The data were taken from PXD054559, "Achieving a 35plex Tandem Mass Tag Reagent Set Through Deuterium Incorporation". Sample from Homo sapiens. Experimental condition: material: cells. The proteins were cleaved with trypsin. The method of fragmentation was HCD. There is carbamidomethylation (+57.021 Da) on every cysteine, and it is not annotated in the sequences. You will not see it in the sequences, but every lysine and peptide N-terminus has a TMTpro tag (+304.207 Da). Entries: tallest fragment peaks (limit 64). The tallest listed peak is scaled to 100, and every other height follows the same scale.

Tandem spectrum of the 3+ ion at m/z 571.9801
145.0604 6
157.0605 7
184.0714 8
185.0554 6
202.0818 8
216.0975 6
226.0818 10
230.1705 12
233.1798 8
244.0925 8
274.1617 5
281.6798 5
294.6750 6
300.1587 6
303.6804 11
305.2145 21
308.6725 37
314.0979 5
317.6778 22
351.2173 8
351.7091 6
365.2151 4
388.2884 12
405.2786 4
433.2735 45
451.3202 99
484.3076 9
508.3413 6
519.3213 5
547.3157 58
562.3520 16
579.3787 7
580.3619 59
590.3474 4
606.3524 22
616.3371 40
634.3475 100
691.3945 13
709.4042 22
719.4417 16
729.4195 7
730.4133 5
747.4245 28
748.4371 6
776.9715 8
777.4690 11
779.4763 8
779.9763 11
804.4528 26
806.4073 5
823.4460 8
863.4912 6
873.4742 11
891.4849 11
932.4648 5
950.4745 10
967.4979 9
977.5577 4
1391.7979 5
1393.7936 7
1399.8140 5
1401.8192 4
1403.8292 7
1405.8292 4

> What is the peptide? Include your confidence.
QNSLGSNEEK (confidence 99%)

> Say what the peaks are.
451.3202 (y1), 580.3619 (y2), 709.4042 (y3), 823.4460 (y4), 967.4979 (y6), 433.2735 (b1), 547.3157 (b2), 634.3475 (b3), 747.4245 (b4), 804.4528 (b5), 891.4849 (b6), 562.3520 (y2-H2O), 281.6798 (y2-H2O²⁺), 691.3945 (y3-H2O), 950.4745 (y6-NH3), 616.3371 (b3-H2O), 729.4195 (b4-H2O), 873.4742 (b6-H2O), 405.2786 (a1), 519.3213 (a2), 606.3524 (a3), 719.4417 (a4), 863.4912 (a6), 145.0604 (GS internal), 184.0714 (NS-H2O internal), 202.0818 (NS internal), 216.0975 (NE-CO internal), 226.0818 (NE-H2O internal), 244.0925 (NE internal), 305.2145 (whole tag)

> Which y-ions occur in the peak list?
y1, y2, y3, y4 and y6.

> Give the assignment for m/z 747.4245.
m/z 747.4245 is assigned as b4, that is, the first 4 residues (QNSL), charge 1+.